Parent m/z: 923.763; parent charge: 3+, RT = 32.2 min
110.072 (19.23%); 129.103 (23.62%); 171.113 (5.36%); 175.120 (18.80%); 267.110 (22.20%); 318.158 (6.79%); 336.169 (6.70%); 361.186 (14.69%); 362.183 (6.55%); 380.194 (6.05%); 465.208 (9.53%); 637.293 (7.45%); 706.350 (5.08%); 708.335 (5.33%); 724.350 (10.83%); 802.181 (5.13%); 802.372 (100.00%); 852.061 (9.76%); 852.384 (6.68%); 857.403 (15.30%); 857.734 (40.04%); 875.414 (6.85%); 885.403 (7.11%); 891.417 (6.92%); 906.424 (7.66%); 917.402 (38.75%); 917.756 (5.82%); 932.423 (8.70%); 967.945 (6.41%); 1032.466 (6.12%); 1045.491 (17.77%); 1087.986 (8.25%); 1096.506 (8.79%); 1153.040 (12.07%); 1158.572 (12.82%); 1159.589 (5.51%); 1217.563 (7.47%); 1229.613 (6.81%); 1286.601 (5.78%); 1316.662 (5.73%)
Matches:
#1 TPHEIQEAN[+0.9840]SVDMSALKDPQTDADR (0.80)
Peak labels:
mz,ion
110.072,Imm-H
171.113,a2
175.120,y1
267.110,int. HE
318.158,b3-H2O
336.169,b3
361.186,y3
362.183,int. HEI-H2O
380.194,int. HEI
465.208,b4
706.350,b6
724.350,y13++
802.372,y7
857.734,y23+++
906.424,b8
917.402,y8
917.756,p-H2O+++
932.423,y17++
967.945,y18++
1032.466,y19++
1045.491,y9
1096.506,y20++
1153.040,y21++
1158.572,y10
1217.563,y22++
1229.613,y11
1316.662,y12

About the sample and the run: The sample originates from Saccharomyces cerevisiae. Recorded for this sample: material: mitochondria; genotype: fmp40 deletion; method: Orbitrap Exploris 480, DDA positive mode. The protease used was trypsin. Peptides were fragmented with HCD.